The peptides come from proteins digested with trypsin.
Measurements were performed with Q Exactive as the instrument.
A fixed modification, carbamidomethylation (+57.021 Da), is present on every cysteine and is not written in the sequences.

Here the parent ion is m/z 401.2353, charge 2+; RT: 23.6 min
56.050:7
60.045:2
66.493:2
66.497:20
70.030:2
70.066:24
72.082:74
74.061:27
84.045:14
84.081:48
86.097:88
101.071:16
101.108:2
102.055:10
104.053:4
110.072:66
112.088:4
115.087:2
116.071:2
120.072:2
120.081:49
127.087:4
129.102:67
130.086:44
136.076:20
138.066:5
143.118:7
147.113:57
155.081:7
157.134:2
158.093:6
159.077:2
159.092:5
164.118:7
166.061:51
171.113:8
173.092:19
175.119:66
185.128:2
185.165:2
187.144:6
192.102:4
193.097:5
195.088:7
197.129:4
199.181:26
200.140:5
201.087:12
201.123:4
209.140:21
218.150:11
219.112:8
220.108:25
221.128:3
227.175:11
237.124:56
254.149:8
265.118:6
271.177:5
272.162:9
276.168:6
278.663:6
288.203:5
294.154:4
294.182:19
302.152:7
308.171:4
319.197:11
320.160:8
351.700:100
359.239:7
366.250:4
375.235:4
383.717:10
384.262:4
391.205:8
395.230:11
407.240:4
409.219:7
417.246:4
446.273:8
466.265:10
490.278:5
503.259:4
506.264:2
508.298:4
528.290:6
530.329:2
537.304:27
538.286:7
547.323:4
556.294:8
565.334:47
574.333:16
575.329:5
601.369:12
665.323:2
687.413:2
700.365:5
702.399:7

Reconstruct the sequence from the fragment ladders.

Precursor (2+) at m/z 401.2353: neutral mass 800.456 Da.

y series | from C-terminus | start H2O + H+ (19.018):
y1 147.113: +128.095 = K
y2 294.182: +147.069 = F
y3 395.230: +101.048 = T
y5 565.334: +170.104 = a gap, perhaps A + V, or G + L/I
y6 702.399: +137.065 = H
Step from the final y ion to the whole peptide (MH+): 99.06 = V

b ladder, starting at 1.007 for a proton, read from the N-terminus:
b? 294.154: +293.147 = a gap, perhaps H + R
b? 407.240: +113.086 = L/I
b? 508.298: +101.058 = T
Whole peptide (MH+, less water) minus the last b ion: 275.15 = a gap, perhaps F + K

Given the precursor mass, the b ion at 294.154 and the y ion at 565.334 break bonds that are 57.02 apart: G

Peptide matched to the spectrum: VHGLTFK, computed mass 800.454 Da. Telling L from I takes more than these masses.

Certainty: 99%
Fragment ions:
147.113 → y1
294.182 → y2
395.230 → y3
565.334 → y5
702.399 → y6
351.700 → y6(2+)
294.154 → b3
407.240 → b4
508.298 → b5
129.102 → y1-H2O
130.086 → y1-NH3
547.323 → y5-H2O
490.278 → b5-H2O
209.140 → a2
143.118 → int. GL-CO
171.113 → int. GL
195.088 → int. HG
254.149 → int. GLT-H2O
272.162 → int. GLT
308.171 → int. HGL
409.219 → int. HGLT
72.082 → imm. V
74.061 → imm. T
84.081 → imm. K-NH3
86.097 → imm. L/I
101.108 → imm. K
110.072 → imm. H
120.081 → imm. F